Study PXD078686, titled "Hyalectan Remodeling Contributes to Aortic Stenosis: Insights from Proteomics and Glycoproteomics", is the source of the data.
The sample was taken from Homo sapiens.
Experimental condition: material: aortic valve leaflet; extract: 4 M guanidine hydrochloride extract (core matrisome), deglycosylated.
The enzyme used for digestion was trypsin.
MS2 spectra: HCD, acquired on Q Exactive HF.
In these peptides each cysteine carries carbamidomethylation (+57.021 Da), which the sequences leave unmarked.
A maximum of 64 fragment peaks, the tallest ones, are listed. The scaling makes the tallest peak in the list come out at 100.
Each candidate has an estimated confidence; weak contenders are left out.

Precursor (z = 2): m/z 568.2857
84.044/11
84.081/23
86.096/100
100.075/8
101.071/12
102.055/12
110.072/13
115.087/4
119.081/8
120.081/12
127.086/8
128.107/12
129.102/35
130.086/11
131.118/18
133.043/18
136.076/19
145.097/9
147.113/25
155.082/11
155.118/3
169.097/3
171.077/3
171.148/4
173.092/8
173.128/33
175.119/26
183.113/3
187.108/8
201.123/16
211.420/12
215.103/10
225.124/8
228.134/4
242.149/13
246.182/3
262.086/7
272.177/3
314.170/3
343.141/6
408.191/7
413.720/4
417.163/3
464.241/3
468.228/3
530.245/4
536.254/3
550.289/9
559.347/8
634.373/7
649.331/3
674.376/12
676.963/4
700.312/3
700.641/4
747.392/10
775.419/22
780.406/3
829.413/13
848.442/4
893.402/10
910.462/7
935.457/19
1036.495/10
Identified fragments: 147.113 = y(1) +K | 246.182 = y(2) +V | 559.347 = y(5) +AEL | 674.376 = y(6) +N(deam) | 775.419 = y(7) +T | 935.457 = y(8) +C | 468.228 = y(8)^2+ | 1036.495 = y(9) +T | 201.123 = b(2) +VT | 129.102 = y(1)-H2O | 130.086 = y(1)-NH3 | 183.113 = b(2)-H2O | 343.141 = b(3)-H2O | 173.128 = a(2) | 314.170 = internal-AEL | 417.163 = internal-TN(deam)AE | 84.044 = imm. E-H2O | 84.081 = imm. K-NH3 | 86.096 = imm. L/I | 102.055 = imm. E | 133.043 = imm. C(cam)
Peptide: VTCTN(deam)AELVK
Confidence in the match: confident
Runners-up: none
Chemical formula: C47H82N12O18S
Precursor error: -2.0 ppm
Share of listed intensity explained: 52%
Source protein: Complement C5 (C5, P01031)
Precursor neutral mass: 1134.557 Da